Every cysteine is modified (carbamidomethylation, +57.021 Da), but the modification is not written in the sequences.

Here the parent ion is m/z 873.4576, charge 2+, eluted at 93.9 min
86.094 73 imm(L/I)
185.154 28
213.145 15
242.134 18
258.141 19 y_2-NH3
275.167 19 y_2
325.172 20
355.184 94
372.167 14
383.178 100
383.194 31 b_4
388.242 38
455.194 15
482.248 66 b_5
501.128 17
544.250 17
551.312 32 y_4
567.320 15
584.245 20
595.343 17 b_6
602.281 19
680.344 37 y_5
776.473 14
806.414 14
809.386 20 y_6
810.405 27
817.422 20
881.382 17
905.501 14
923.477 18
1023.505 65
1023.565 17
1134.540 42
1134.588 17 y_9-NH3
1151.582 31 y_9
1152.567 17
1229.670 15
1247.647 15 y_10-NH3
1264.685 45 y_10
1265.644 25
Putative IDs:
  Q[-17.0265]SALVLQTIEEYLQK	35%
Neutral mass: 1744.901 Da

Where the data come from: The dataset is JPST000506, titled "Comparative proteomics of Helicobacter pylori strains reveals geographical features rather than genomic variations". The sample: organism: Helicobacter pylori. The enzyme used for digestion was trypsin.